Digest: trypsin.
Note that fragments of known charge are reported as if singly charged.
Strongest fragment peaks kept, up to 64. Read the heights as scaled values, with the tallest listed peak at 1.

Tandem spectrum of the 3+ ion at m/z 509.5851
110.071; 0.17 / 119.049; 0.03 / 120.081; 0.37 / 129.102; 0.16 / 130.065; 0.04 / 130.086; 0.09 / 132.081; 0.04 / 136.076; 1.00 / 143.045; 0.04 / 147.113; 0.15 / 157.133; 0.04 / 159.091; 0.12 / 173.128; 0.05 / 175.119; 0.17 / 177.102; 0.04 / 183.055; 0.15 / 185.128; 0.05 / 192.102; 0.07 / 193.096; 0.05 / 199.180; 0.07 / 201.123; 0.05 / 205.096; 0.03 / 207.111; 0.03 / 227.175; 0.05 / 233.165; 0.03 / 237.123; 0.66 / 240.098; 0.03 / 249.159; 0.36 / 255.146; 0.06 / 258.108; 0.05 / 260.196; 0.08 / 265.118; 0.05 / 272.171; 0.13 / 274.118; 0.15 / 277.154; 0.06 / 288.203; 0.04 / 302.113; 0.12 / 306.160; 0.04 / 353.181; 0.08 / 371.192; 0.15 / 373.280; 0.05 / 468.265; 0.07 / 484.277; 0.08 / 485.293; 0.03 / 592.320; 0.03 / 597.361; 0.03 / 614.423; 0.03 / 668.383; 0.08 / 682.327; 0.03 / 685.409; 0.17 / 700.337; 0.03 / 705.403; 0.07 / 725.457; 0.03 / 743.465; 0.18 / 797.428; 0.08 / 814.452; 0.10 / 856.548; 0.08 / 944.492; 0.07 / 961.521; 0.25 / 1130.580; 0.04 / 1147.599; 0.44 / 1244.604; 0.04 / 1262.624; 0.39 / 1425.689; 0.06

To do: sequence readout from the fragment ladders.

The precursor has m/z 509.5851 and charge 3+, which gives a neutral mass of 1525.733 Da.

y series, C-terminal end first, starting from the mass of water plus a proton (19.018):
y1 175.119: +156.101 = R
y2 272.171: +97.052 = P
y4 485.293: +213.122 = a gap that could be G + R, or N + V
y6 685.409: +200.116 = a gap that could be L/I + S, or T + V
y7 814.452: +129.043 = E
y8 961.521: +147.069 = F
y9 1147.599: +186.078 = W
y10 1262.624: +115.025 = D
y11 1425.689: +163.065 = Y
Step from the last y ion to MH+: 101.05 = T

What the steps support is TYDWFE(200.116 Da)(213.122 Da)PR; they leave the rest open.

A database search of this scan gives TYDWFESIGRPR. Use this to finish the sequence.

- SI: calculated 200.116, observed 200.116
- GR: calculated 213.123, observed 213.122
Total: 1525.731 Da calculated, 1525.733 Da from the precursor.

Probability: 0.99
Peak assignments: 120.081 = imm. F, 136.076 = imm. Y, 159.091 = imm. W, 173.128 = SI-CO internal, 175.119 = y(1), 201.123 = SI internal, 237.123 = a(2), 255.146 = y(2)-NH3, 265.118 = b(2), 272.171 = y(2), 274.118 = DW-CO internal, 302.113 = DW internal, 468.265 = y(4)-NH3, 485.293 = y(4), 668.383 = y(6)-NH3, 685.409 = y(6), 797.428 = y(7)-NH3, 814.452 = y(7), 944.492 = y(8)-NH3, 961.521 = y(8), 1130.580 = y(9)-NH3, 1147.599 = y(9), 1244.604 = y(10)-H2O, 1262.624 = y(10), 1425.689 = y(11)